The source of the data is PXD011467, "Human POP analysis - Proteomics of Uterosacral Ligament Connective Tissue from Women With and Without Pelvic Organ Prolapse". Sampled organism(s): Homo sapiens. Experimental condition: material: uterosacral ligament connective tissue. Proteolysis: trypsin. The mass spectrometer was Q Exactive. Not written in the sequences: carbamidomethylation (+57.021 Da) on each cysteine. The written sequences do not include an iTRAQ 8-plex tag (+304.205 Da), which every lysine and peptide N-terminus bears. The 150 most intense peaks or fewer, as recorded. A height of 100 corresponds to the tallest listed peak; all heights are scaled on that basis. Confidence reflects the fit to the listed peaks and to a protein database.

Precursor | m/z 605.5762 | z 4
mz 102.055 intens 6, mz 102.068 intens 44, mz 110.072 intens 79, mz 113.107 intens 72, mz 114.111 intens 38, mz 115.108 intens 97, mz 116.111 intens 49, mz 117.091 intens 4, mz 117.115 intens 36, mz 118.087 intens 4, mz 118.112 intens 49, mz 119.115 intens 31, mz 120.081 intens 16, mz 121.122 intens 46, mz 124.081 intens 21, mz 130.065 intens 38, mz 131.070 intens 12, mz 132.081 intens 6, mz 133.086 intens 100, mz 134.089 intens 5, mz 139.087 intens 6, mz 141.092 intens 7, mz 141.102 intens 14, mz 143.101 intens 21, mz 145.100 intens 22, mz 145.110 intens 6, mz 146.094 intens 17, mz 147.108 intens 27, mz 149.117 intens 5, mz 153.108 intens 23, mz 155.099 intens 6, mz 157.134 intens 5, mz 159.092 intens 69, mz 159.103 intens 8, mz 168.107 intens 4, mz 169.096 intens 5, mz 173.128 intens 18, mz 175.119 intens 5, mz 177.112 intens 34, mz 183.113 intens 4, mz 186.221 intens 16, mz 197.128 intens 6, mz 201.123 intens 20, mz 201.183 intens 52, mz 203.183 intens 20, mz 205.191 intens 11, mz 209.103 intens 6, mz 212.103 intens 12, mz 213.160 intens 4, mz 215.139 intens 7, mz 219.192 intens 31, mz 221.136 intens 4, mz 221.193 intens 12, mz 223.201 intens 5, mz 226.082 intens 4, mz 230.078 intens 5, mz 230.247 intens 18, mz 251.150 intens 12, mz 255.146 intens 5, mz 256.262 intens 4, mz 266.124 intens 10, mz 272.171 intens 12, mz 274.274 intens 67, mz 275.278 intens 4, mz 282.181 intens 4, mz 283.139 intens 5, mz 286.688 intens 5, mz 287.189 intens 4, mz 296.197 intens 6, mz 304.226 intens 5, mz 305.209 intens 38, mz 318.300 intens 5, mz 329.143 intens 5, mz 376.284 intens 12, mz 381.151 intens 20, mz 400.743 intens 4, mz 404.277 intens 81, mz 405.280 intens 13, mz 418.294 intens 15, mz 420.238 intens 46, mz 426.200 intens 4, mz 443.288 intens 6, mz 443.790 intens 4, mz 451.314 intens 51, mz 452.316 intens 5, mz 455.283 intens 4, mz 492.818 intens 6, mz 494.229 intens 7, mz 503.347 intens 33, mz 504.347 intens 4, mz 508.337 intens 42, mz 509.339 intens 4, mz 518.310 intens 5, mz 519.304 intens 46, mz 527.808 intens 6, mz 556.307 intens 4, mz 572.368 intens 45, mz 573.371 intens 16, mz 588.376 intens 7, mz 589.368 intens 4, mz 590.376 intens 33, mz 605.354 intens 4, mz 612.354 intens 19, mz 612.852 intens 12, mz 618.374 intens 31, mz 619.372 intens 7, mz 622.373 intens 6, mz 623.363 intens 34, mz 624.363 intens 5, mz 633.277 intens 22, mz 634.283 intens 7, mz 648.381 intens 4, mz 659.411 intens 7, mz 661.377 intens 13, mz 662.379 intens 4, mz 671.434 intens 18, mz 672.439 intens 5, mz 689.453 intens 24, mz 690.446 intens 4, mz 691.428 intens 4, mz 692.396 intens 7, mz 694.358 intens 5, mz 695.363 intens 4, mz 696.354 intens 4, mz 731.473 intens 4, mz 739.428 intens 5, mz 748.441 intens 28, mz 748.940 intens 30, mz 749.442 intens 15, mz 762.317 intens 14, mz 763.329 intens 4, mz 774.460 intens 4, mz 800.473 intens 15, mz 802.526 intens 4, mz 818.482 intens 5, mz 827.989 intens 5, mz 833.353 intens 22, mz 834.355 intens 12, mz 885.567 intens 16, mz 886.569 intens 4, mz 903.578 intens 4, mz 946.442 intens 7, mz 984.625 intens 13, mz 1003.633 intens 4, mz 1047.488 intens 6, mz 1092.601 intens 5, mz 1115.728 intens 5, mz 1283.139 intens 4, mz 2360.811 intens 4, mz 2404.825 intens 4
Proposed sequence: DVVLSIVNDLTIAESNCPR (prob. 90%)
Formula: C96[13C]7H175N28[15N]O35S
Calculated mass: 2418.2731 Da
Share of listed intensity explained: 30%
Protein: Collagen alpha-3(VI) chain (COL6A3, P12111)
Protein's organism: Homo sapiens
Residues the ladder does not order: L4-S5, I6-L10, S15-C17
Explained peaks: 175.12 = y1 +R, 272.17 = y2 +P, 633.28 = y5 +SNC, 762.32 = y6 +E, 833.35 = y7 +A, 946.44 = y8 +I, 1047.49 = y9 +T, 420.24 = b1 +D, 519.30 = b2 +V, 618.37 = b3 +V, 818.48 = b5 +LS, 255.15 = y2-NH3, 800.47 = b5-H2O, 590.38 = a3, 102.06 = immonium E, 305.21 = cleaved tag, 113.11 = reporter ion, 114.11 = reporter ion, 115.11 = reporter ion, 116.11 = reporter ion, 117.12 = reporter ion, 118.11 = reporter ion, 119.12 = reporter ion, 121.12 = reporter ion, 619.37 = b3 13C, 634.28 = y5 13C, 834.36 = y7 13C